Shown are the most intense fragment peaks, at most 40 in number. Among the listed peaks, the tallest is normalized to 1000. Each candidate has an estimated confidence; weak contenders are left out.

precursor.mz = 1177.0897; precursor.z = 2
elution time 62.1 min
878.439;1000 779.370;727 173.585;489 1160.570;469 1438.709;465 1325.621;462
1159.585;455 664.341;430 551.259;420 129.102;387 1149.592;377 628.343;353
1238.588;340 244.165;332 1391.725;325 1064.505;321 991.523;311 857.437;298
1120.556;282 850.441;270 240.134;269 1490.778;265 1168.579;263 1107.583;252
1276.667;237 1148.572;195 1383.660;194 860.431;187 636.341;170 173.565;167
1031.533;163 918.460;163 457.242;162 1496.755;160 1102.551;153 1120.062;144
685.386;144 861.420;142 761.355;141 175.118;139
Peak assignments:
mz,ion
244.165,y2
685.386,y6
857.437,y8
1107.583,y10
1391.725,y13
1490.778,y14
1148.572,y21^2
457.242,b5
1383.660,b13
1496.755,b14
861.420,b17-H2O^2
1168.579,precursor-NH3^2
Candidate peptides:
* GLQGTYQDVGNLHIGDAQLEKP - 90%
Modifications: none
Mass error: -2.6 ppm
Share of listed intensity explained: 22%
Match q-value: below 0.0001
Protein match: B-cell antigen receptor complex-associated protein alpha chain (Cd79a, P11911)
Residues: 199-220
Taxon: Mus musculus
Measured neutral mass: 2352.165 Da
Residues the ladder does not order: L2-T5, Y6-D8, G10-L12, G15-D16, A17-E20, K21-P22

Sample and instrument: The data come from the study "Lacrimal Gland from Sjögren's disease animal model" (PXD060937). The sample derives from Mus musculus. The sample: material: lacrimal gland; strain: NOR/LtJ (NOD-derived); health: Sjögren's disease model (dry eye); time: 38 weeks of age; extract: urea lysate, S-Trap tryptic digest. Protease for the digest: trypsin. Fragmentation by HCD; spectra measured on Orbitrap Fusion ETD.